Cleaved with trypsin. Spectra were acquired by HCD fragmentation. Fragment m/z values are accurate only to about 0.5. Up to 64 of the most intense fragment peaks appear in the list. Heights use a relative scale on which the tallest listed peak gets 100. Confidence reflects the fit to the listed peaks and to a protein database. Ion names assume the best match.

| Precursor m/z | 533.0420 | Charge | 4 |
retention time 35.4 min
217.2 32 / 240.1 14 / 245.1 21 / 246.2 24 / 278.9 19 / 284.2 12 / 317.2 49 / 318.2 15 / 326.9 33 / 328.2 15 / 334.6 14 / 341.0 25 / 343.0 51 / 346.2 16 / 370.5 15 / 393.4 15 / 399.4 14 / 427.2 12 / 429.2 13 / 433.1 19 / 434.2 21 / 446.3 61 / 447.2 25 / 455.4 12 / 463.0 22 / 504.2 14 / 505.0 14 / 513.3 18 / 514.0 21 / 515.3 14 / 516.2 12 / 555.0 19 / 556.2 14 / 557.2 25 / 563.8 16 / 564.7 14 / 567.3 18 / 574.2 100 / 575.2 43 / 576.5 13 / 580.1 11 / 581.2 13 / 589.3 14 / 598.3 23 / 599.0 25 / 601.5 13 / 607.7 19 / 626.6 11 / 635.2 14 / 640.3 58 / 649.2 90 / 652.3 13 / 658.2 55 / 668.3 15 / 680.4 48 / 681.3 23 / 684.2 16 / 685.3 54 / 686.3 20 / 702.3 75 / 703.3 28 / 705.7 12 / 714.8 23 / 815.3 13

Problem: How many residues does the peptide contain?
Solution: It contains 19 residues.

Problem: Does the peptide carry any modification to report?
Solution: No.

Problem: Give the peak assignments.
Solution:
| m/z | ion |
|---|---|
| 246.2 | y2 |
| 317.2 | y3 |
| 446.3 | y4 |
| 574.2 | y5 |
| 702.3 | y6 |
| 815.3 | y7 |
| 567.3 | b5 |
| 284.2 | b5²⁺ |
| 680.4 | b6 |
| 513.3 | b9²⁺ |
| 563.8 | b10²⁺ |
| 658.2 | b12²⁺ |
| 429.2 | y4-NH3 |
| 557.2 | y5-NH3 |
| 447.2 | y4 M+1 |
| 575.2 | y5 M+1 |
| 681.3 | b6 M+1 |
| 703.3 | y6 M+1 |

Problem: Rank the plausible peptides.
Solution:
1. KRNPALPFTTSTLQQEAAR (near certain)